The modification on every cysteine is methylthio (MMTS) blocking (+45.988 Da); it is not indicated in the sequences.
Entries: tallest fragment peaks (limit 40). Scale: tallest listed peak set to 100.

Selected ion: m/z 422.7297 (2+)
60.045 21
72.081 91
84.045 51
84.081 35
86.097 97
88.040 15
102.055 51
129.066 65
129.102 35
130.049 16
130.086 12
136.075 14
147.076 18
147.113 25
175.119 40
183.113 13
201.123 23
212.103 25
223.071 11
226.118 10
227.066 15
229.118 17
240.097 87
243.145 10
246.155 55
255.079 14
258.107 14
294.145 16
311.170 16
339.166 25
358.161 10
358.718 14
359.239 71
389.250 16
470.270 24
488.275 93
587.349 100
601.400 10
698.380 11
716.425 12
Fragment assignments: y1 +R (175.119); y2 +A (246.155); y3 +I (359.239); y5 +VE (587.349); b2 +EQ (258.107); y4-H2O (470.270); y6-NH3 (698.380); b2-H2O (240.097); b3-H2O (339.166); a1 (102.055); int(VE-CO) (201.123); int(VE) (229.118); immonium V (72.081); immonium E-H2O (84.045); immonium L/I (86.097)
Putative peptide: EQVEIAR
Certainty: high, 99%
Mods: none | Formula: C35H61N11O13 | Precursor error: -0.2 ppm | Intensity explained: 58% | Bond coverage: 4 of 6 | Source protein: GMP synthase [glutamine-hydrolyzing] (GUA1, P38625) | Protein's organism: Saccharomyces cerevisiae | Order not shown by the fragments: E1-Q2, V3-E4

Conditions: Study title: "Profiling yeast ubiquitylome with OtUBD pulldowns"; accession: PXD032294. Source species: Saccharomyces cerevisiae. Recorded for this sample: material: whole cell lysate, affinity pulldown eluate; medium: YPD; time: mid-exponential phase. Digested with trypsin. Instrument = Q Exactive.